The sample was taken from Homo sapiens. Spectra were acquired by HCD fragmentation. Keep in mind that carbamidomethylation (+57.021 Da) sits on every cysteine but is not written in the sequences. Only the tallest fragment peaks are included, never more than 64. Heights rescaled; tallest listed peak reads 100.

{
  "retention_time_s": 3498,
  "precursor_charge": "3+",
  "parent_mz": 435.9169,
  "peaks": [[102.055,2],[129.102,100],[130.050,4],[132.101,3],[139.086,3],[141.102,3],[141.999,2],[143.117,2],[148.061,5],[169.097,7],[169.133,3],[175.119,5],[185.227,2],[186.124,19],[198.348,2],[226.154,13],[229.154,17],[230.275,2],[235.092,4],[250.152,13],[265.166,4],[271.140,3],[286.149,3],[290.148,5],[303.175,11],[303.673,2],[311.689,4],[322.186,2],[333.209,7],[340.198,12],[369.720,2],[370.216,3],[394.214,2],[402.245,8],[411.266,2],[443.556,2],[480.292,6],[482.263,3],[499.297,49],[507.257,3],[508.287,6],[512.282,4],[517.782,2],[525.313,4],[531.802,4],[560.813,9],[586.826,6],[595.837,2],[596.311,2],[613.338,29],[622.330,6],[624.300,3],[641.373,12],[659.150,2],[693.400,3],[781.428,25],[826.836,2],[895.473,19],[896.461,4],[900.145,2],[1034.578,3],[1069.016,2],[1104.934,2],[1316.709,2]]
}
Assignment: GKPKNPANPVQR
Assignment confidence: 0.99
Modified residues: none
Calculated mass: 1304.7313 Da
Share of listed intensity explained: 51%
Bond coverage: 10 of 11
Neutral mass: 1304.729 Da
Assignments: 499.297 (y4), 613.338 (y5), 781.428 (y7), 186.124 (b2), 895.473 (y8), 250.152 (y4^2), 226.154 (KP internal), 340.198 (PKN internal), 303.175 (y2), 560.813 (y10^2), 402.245 (y3), 169.097 (b2-NH3), 508.287 (b5-NH3), 622.330 (PKNPAN internal), 175.119 (y1), 265.166 (b3-H2O), 525.313 (b5), 311.689 (b6^2), 512.282 (y9^2), 286.149 (y2-NH3), 693.400 (b7), 411.266 (b4), 596.311 (y5-NH3)